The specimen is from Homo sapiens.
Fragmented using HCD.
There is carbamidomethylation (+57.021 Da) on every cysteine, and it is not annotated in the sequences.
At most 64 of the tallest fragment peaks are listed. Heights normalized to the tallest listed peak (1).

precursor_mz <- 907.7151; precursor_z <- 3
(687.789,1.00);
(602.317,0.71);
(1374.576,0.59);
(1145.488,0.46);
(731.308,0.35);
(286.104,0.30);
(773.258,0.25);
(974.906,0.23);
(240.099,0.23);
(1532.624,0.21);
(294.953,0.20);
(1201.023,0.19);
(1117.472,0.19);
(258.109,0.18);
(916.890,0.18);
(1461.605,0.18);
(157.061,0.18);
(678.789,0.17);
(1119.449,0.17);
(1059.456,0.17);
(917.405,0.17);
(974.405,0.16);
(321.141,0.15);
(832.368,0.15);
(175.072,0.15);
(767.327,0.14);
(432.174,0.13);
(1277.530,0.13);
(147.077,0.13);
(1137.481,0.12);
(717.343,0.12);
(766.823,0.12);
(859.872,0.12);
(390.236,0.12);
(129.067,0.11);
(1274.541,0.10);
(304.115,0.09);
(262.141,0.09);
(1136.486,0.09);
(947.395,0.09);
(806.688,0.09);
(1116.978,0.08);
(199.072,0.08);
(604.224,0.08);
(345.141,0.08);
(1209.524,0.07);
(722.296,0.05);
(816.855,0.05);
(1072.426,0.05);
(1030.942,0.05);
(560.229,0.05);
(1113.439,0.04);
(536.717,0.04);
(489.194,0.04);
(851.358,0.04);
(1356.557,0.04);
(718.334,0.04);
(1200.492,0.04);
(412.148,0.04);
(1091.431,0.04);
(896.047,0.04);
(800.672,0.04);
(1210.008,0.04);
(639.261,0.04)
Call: SSEQGDGLDNSVASPGTGDDDDPDKDK - firm, 99%
Mods: none
Bonds covered: 20 of 26
Protein: Homeobox protein Meis2 (MEIS2, O14770)
Protein positions: 248-274
Taxon: Homo sapiens
Order not fixed by the main ion series: S11-V12, G16-T17, G18-D19, P23-D24, D26-K27
Ion assignments:
147.077	a_2
157.061	b_2-H2O
175.072	b_2
240.099	internal EQ-H2O
258.109	internal EQ
262.141	y_2
286.104	b_3-H2O
304.115	b_3
345.141	internal SEQ
390.236	y_3
432.174	b_4
489.194	b_5
560.229	y_10++
602.317	y_5
604.224	b_6
639.261	y_12++
678.789	y_13-H2O++
687.789	y_13++
717.343	y_6
722.296	y_14-H2O++
731.308	y_14++
766.823	y_15++
767.327	y_15++ iso1
832.368	y_7
851.358	y_17-NH3++
859.872	y_17++
916.890	y_18++
947.395	y_8
974.405	y_19++
974.906	y_19++ iso1
1030.942	y_20++
1059.456	y_21++
1072.426	b_11-H2O
1116.978	y_22++
1117.472	y_22++ iso1
1119.449	y_10
1136.486	y_23-H2O++
1145.488	y_23++
1209.524	y_24++
1277.530	y_12
1356.557	y_13-H2O
1374.576	y_13
1461.605	y_14
1532.624	y_15